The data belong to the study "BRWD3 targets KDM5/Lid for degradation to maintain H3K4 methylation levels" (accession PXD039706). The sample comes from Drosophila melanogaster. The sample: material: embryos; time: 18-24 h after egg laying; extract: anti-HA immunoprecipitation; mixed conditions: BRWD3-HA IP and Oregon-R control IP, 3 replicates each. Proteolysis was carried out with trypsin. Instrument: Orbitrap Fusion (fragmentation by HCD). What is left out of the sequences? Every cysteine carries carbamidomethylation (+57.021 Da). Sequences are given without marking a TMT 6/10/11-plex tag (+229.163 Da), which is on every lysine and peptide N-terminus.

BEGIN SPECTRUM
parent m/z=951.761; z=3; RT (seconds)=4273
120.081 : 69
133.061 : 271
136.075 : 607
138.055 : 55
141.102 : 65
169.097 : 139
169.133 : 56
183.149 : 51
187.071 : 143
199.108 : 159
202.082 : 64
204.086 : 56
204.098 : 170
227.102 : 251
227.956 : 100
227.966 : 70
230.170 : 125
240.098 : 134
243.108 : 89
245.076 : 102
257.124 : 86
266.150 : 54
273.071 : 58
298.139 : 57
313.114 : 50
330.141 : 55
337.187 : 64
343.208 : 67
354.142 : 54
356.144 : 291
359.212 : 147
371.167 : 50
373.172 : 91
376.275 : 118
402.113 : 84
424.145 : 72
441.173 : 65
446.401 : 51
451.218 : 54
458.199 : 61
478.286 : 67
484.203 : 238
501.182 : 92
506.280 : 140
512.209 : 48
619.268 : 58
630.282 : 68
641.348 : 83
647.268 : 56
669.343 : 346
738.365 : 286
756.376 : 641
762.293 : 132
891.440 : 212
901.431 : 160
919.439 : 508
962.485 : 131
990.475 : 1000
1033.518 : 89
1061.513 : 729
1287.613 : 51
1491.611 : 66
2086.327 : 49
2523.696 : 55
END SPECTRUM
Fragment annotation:
m/z 120.081: imm. F
m/z 133.061: y(1)
m/z 136.075: imm. Y
m/z 141.102: AP-CO internal
m/z 169.097: AP internal
m/z 187.071: y(2)-NH3
m/z 199.108: PE-CO internal
m/z 202.082: SN internal
m/z 204.098: y(2)
m/z 227.102: PE internal
m/z 230.170: whole tag
m/z 243.108: NQ internal
m/z 245.076: DE internal
m/z 257.124: QQ internal
m/z 298.139: APE internal
m/z 330.141: SNQ internal
m/z 356.144: PEE internal
m/z 359.212: b(1)
m/z 371.167: NQQ internal
m/z 458.199: SNQQ internal
m/z 478.286: a(2)
m/z 484.203: PEEQ internal
m/z 506.280: b(2)
m/z 641.348: a(3)
m/z 647.268: PEEQY internal
m/z 669.343: b(3)
m/z 738.365: b(4)-H2O
m/z 756.376: b(4)
m/z 762.293: PEEQYD internal
m/z 891.440: a(5)
m/z 901.431: b(5)-H2O
m/z 919.439: b(5)
m/z 962.485: a(6)
m/z 990.475: b(6)
m/z 1033.518: a(7)
m/z 1061.513: b(7)
m/z 1287.613: b(9)
Interpretation: EFYSYAAPEEQYDEGASNQQIAN (strong)
PTMs: only the fixed ones
Share of listed intensity explained: 81%
Bond coverage: 10 of 22
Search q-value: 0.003
Protein: RE49895p (TwdlD, Q9VBD2)
Location: 82-104
Measured neutral mass: 2852.261 Da
Cleavage: one end was not made by the enzyme
Residues whose order the peaks leave open: P8-E9, E10-I21